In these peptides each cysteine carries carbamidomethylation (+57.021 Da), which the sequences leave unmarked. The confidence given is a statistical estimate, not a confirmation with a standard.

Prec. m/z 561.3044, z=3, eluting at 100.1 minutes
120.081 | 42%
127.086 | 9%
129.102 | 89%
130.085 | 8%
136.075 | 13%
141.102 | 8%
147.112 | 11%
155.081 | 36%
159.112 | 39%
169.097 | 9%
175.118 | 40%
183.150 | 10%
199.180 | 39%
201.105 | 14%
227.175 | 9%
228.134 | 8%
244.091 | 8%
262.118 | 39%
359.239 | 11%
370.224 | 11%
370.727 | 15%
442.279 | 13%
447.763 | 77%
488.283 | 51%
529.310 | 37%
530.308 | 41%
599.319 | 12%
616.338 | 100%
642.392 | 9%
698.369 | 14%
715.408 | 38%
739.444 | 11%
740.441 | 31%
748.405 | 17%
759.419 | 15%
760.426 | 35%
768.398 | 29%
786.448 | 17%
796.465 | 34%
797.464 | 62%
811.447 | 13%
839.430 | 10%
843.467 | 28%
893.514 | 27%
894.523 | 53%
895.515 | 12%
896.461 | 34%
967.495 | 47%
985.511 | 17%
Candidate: SVPRGEAAAGAVQELAR
Confidence in the match: 0.99
Calculated mass: 1680.8907 Da | Share of listed intensity explained: 36% | Backbone bonds with an ion: 9 of 16 | Precursor neutral mass: 1680.891 Da | Residues the ladder does not order: S1-V2, P3-A8, L15-A16
Matched peaks:
  159.112 a2
  169.097 b2-18
  175.118 y1
  228.134 int GAV
  359.239 y3
  488.283 y4
  599.319 y5-17
  616.338 y5
  715.408 y6
  748.405 y15^2
  768.398 b8
  786.448 y7
  839.430 b9
  843.467 y8
  896.461 b10
  967.495 b11
Probably mixed in: LIPGPLSPVAR, charge 2, m/z 560.35; its peaks: b2 227.175, y4 442.279, y5 529.310, y6 642.392, y7 739.444, y8 796.465, y9 893.514

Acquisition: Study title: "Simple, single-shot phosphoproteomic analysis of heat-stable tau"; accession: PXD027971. Species listed for the study: Macaca mulatta and Rattus norvegicus. Sample details: material: dorsolateral prefrontal cortex; time: 7 years of age; age group: young; extract: heat-stable fraction, total lysate (unenriched). Digestion of the proteins employed trypsin. The data come from Q Exactive.